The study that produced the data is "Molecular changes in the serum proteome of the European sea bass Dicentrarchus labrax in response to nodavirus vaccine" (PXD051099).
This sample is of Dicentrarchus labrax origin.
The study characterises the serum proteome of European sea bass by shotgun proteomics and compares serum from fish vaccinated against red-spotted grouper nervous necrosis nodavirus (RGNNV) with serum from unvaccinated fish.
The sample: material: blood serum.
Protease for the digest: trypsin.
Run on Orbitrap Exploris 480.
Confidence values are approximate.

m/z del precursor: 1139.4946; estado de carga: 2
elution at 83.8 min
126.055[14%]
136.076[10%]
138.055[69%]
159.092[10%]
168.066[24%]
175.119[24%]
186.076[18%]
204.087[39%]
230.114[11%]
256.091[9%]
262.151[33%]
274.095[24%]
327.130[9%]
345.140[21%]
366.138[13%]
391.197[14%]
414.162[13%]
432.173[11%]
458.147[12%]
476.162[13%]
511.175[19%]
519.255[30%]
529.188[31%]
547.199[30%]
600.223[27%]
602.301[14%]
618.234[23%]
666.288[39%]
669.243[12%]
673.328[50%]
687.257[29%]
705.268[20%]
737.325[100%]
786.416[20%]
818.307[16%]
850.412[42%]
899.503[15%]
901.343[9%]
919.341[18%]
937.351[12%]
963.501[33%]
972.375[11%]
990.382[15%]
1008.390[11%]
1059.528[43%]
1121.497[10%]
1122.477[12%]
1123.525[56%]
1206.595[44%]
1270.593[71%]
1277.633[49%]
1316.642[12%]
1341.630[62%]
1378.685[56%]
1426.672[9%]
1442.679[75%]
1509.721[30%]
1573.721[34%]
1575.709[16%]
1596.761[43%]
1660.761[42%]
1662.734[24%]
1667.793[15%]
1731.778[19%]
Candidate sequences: {"AGTDSDASMTAFC[Carbamidomethyl]LIAM[Oxidation]QESR": "99%"}
Calculated mass: 2276.9712 Da | Error: +1.5 ppm | Matched intensity: 76% | Cleavages seen: 18 of 20 | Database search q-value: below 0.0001 | Taxon: Dicentrarchus labrax | Observed mass: 2276.975 Da | Residues whose order the peaks leave open: A1-T3
Peaks accounted for:
126.055[14%] = ?
136.076[10%] = ?
138.055[69%] = ?
159.092[10%] = ?
168.066[24%] = ?
175.119[24%] = y1
186.076[18%] = ?
204.087[39%] = ?
230.114[11%] = b3
256.091[9%] = ?
262.151[33%] = y2
274.095[24%] = ?
327.130[9%] = b4-H2O
345.140[21%] = b4
366.138[13%] = ?
391.197[14%] = y3
414.162[13%] = b5-H2O
432.173[11%] = b5
458.147[12%] = ?
476.162[13%] = ?
511.175[19%] = ?
519.255[30%] = y4
529.188[31%] = b6-H2O
547.199[30%] = b6
600.223[27%] = b7-H2O
602.301[14%] = ?
618.234[23%] = b7
666.288[39%] = y5
669.243[12%] = ?
673.328[50%] = y6-CH4SO
687.257[29%] = b8-H2O
705.268[20%] = b8
737.325[100%] = y6
786.416[20%] = y7-CH4SO
818.307[16%] = b9-H2O
850.412[42%] = y7
899.503[15%] = ?
901.343[9%] = ?
919.341[18%] = b10-H2O
937.351[12%] = b10
963.501[33%] = y8
972.375[11%] = ?
990.382[15%] = b11-H2O
1008.390[11%] = b11
1059.528[43%] = y9-CH4SO
1121.497[10%] = ?
1122.477[12%] = ?
1123.525[56%] = y9
1206.595[44%] = y10-CH4SO
1270.593[71%] = y10
1277.633[49%] = y11-CH4SO
1316.642[12%] = ?
1341.630[62%] = y11
1378.685[56%] = y12-CH4SO
1426.672[9%] = ?
1442.679[75%] = y12
1509.721[30%] = y13-CH4SO
1573.721[34%] = y13
1575.709[16%] = ?
1596.761[43%] = y14-CH4SO
1660.761[42%] = y14
1662.734[24%] = ?
1667.793[15%] = y15-CH4SO
1731.778[19%] = y15